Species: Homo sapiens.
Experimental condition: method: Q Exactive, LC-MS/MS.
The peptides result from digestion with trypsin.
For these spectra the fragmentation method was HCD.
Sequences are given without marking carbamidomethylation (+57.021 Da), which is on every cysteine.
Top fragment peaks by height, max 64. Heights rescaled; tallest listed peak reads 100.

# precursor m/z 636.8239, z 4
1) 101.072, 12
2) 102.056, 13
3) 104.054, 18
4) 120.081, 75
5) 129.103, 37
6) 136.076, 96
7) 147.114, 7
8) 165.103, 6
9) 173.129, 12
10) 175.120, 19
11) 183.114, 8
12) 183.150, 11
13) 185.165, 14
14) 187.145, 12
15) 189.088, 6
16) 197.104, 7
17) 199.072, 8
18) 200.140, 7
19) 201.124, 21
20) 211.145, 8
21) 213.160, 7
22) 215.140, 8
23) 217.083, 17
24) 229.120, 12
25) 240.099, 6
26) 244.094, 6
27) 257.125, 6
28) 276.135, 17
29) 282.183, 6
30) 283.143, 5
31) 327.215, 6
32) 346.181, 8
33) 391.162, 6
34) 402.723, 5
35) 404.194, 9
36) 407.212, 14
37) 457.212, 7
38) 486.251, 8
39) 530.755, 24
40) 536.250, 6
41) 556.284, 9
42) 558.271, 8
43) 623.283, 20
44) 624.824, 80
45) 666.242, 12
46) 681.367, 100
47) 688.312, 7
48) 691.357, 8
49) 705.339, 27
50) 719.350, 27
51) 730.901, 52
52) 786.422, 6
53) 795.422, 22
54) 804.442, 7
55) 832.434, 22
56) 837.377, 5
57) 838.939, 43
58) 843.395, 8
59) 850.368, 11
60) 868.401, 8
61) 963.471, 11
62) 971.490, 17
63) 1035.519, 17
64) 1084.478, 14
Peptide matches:
1. KWDQFYSEVLGRPTTLSETMR (0.99)
Modifications: none | Elemental formula: C113H174N30O35S | Calculated monoisotopic mass: 2543.2479 Da | Mass error: +7.3 ppm | Protein match: UDP-glucuronosyltransferase 2B10 (UGT2B10, P36537) | Residues: 230-250
Marked peaks: Q immonium = 101.07, E immonium = 102.06, M immonium = 104.05, F immonium = 120.08, Y immonium = 136.08, int LS-CO = 173.13, y1 = 175.12, int LS-H2O = 183.11, int VL-CO = 185.17, int TL-CO = 187.15, int SE-CO = 189.09, int SE-H2O = 199.07, int LS = 201.12, int VL = 213.16, int TL = 215.14, int SE = 217.08, int EV = 229.12, int DQ = 244.09, int QF = 276.14, int LGR = 327.22, int DQF = 391.16, y3 = 407.21, y4 = 536.25, b4 = 558.27, y5 = 623.28, y11^2 = 624.82, y12^2 = 681.37, b5-NH3 = 688.31, b5 = 705.34, y13^2 = 730.90, y14-H2O^2 = 786.42, y14^2 = 795.42, y15^2 = 838.94, b6 = 868.40, y9 = 1035.52, b8 = 1084.48